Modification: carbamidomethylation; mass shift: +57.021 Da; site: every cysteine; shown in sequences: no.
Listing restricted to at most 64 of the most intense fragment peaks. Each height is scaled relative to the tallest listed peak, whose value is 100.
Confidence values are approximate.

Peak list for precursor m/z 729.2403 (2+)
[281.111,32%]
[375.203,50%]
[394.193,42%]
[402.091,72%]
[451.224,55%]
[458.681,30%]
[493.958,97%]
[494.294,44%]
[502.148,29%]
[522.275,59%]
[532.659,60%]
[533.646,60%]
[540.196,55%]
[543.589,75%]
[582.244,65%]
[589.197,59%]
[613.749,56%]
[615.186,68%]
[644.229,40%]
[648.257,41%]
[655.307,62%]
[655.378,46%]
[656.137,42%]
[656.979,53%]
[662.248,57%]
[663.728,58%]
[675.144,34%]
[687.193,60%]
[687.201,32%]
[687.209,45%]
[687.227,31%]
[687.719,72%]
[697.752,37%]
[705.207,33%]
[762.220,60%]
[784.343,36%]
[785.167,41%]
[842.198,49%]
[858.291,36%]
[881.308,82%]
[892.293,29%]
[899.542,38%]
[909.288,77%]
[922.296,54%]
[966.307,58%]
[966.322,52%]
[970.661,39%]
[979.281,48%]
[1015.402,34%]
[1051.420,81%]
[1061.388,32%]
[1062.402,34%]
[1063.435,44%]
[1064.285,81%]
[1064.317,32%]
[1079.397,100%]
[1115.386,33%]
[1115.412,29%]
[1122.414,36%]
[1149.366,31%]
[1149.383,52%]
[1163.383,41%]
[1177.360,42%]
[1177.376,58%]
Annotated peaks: 281.111 y2, 394.193 y3, 451.224 y4, 655.307 y6, 656.137 b5, 1064.285 b9, 1177.376 b10, 784.343 y7-H2O, 705.207 b6-H3PO4, 785.167 b6-H2O, 762.220 b7-H3PO4, 842.198 b7-H2O, 909.288 b8-H3PO4, 966.322 b9-H3PO4, 1079.397 b10-H3PO4, 1149.366 a10, 375.203 internal-GFGL
First choice: ES[+79.9663]DEDM[+15.9949]GFGLFD (prob. 99%)
Modifications: phosphorylation on S2 and oxidation on M6
Precursor mass error: -5.6 ppm
Backbone bonds with an ion: 5 of 11
Precursor neutral mass: 1456.466 Da
Order not fixed by the main ion series: E1-D5, G7-F8, F11-D12

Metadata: In terms of species, the sample is from Homo sapiens. Sample details: strain: HEK293T; material: cell lysate; extract: TiO2 phosphopeptide enrichment. Digest: trypsin.